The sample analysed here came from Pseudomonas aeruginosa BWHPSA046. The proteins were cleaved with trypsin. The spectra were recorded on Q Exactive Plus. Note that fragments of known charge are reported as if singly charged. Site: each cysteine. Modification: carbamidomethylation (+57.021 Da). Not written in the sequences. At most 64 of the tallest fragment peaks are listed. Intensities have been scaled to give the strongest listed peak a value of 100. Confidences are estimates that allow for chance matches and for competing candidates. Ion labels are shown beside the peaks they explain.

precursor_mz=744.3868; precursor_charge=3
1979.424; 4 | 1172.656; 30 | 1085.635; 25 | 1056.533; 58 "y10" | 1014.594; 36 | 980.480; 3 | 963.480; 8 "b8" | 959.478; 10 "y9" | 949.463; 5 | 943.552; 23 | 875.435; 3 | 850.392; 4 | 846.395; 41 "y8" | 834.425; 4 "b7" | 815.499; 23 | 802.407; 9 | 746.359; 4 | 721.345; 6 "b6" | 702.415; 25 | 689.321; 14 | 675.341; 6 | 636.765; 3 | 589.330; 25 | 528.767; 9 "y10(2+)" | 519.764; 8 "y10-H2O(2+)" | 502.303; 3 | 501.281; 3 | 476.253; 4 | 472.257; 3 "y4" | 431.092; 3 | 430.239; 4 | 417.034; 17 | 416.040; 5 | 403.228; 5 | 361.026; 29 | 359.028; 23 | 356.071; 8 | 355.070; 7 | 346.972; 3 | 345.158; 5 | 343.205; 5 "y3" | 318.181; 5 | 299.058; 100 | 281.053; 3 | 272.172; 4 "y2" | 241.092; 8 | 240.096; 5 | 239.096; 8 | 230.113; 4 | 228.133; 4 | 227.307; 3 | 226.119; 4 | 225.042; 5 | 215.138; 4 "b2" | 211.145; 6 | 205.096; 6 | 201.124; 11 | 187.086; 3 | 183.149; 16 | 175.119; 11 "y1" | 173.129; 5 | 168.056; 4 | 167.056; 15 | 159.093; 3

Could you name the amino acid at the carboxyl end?
R = arginine.

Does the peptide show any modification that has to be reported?
Negative.

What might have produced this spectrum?
LTDDLYLEVLPITGSEEAPR - 99%

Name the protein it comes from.
AAA family ATPase (CAZ10_03045, A0A069Q4H8), residues 73 to 92 (not unique: other genes encoding it, 6).

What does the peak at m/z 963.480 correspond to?
The peak at m/z 963.480 is the ion b8, which here means the first 8 residues (LTDDLYLE), charge 1+.

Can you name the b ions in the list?
b2, b6, b7 and b8.

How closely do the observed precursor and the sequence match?
Error in ppm: +0.8 (calculated m/z 744.3862).